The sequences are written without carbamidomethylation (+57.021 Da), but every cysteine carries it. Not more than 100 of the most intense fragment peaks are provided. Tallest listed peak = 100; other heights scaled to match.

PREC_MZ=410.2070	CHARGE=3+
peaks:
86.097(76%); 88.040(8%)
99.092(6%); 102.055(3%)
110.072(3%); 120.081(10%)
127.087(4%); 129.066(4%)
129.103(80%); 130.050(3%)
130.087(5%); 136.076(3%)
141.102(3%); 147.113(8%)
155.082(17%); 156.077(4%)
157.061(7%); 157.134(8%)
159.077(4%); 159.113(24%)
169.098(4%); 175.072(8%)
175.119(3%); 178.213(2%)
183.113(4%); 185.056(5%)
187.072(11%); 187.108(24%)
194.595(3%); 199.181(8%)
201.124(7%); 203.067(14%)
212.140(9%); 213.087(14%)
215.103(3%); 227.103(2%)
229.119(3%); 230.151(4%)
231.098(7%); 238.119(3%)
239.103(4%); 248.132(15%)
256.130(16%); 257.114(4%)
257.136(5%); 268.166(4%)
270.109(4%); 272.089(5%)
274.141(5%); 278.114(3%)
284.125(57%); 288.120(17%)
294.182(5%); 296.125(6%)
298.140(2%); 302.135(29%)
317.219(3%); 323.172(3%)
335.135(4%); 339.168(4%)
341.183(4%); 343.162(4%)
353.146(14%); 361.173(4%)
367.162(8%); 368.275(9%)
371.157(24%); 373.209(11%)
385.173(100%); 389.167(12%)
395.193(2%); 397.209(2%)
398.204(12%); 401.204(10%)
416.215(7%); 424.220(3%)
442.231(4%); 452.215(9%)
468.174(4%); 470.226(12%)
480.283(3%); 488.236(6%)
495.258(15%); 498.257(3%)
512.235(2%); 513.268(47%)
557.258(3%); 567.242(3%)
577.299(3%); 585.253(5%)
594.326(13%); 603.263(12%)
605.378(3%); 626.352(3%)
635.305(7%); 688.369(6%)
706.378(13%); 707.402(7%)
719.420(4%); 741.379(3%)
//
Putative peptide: (ac)-VENKIKT(ph)M(ox)K [75%]
Peak annotations: imm(L/I) at 86.097, imm(E) at 102.055, y1-H2O at 129.103, y1-NH3 at 130.087, y1 at 147.113, y2-CH4SO at 230.151, b4-H2O²⁺ at 248.132, b4²⁺ at 257.136, y4²⁺ at 302.135, b3-H2O at 367.162, b3 at 385.173, b4-H2O at 495.258, b4 at 513.268, y4-H2O at 585.253, y4 at 603.263, b5 at 626.352

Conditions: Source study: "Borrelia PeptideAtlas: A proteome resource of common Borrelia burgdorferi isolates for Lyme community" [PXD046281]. In terms of species, the sample is from Borreliella burgdorferi. Recorded for this sample: run type: fraction series; strain: B31-5A4; extract: total proteome, high pH reversed-phase fractionation; fraction: fraction 9.